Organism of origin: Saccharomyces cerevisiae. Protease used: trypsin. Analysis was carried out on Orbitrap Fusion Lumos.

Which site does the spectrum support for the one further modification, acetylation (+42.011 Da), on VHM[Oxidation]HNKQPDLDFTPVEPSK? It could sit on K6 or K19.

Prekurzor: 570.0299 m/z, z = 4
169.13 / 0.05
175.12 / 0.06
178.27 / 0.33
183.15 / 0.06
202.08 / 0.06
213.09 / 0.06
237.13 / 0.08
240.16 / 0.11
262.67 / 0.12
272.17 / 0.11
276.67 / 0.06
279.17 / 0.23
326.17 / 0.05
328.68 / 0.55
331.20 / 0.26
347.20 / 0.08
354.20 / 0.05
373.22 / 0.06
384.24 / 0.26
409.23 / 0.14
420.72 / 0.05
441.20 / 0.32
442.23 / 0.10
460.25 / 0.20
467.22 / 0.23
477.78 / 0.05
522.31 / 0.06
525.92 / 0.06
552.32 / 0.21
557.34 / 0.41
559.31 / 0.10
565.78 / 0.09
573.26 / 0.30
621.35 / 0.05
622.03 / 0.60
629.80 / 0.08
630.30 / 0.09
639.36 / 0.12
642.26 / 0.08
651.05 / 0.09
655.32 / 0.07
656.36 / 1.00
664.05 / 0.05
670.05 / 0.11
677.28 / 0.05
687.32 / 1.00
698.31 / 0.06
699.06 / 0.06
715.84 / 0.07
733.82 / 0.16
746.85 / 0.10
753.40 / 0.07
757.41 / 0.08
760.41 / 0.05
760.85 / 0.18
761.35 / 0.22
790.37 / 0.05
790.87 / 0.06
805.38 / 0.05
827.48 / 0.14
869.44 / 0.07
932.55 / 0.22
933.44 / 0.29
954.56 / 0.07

The modified residue is K6: VHM[Oxidation]HNK[Acetyl]QPDLDFTPVEPSK. The signal assigned to y6++ at 328.68, y6 at 656.36 and b11++ at 687.32 is compatible with K6 and not with K19.

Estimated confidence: probable
Peak assignments:
656.36 y6
687.32 b11++
328.68 y6++
441.20 internal-PDLD
573.26 b9++
933.44 b7
331.20 y3
467.22 b7++
761.35 b12++ 13C
760.85 b12++
559.31 y5
442.23 y4-H2O
565.78 parent-NH3++++
630.30 b10++ 13C
757.41 y7
629.80 b10++
237.13 b2
869.44 b7-CH4SO
213.09 internal-PD
805.38 b6
326.17 internal-PDL